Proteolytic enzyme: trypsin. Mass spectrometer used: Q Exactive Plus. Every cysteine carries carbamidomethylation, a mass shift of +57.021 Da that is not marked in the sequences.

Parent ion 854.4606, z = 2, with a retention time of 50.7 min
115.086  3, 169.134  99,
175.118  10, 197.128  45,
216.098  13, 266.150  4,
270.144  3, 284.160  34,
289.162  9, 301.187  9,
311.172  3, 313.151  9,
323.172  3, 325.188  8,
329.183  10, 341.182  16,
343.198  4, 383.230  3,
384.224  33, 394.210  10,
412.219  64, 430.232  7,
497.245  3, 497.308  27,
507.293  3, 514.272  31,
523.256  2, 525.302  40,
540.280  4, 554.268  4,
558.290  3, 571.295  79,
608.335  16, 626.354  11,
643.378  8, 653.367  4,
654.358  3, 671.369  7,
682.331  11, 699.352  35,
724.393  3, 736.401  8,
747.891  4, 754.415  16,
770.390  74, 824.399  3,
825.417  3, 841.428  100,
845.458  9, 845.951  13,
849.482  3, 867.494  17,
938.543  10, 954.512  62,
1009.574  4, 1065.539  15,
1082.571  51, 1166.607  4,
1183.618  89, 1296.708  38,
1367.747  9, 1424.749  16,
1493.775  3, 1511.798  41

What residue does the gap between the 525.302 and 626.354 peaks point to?
The peaks are 101.052 apart, matching threonine (T) with residue mass 101.048.

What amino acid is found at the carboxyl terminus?
Arginine, R.

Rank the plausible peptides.
PVSGALTQLAAQGPQNR (0.99)

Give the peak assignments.
169.13 a2; 175.12 y1; 197.13 b2; 216.10 int. SGA; 266.15 b3-H2O; 284.16 b3; 289.16 y2; 323.17 b4-H2O; 325.19 int. LTQ-H2O; 329.18 int. SGAL; 341.18 b4; 343.20 int. LTQ; 384.22 a5; 394.21 b5-H2O; 412.22 b5; 497.25 y4-NH3; 497.31 a6; 507.29 b6-H2O; 514.27 y4; 525.30 b6; 554.27 y5-NH3; 571.30 y5; 608.34 b7-H2O; 626.35 b7; 682.33 y6-NH3; 699.35 y6; 736.40 b8-H2O; 747.89 y15-NH3++; 754.42 b8; 770.39 y7; 824.40 y8-NH3; 841.43 y8; 845.46 precursor-H2O++; 845.95 precursor-NH3++; 849.48 b9-H2O; 867.49 b9; 954.51 y9; 1009.57 b11; 1065.54 y10-NH3; 1082.57 y10; 1183.62 y11; 1296.71 y12; 1367.75 y13; 1424.75 y14; 1493.78 y15-H2O; 1511.80 y15

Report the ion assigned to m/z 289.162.
m/z 289.162 represents y2, namely the last 2 residues (NR), charge 1+.

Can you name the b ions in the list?
b2, b3, b4, b5, b6, b7, b8, b9 and b11.

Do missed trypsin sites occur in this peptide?
No site was missed.

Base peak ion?
m/z 841.428 is assigned as y8, that is, the last 8 residues (AAQGPQNR), charge 1+.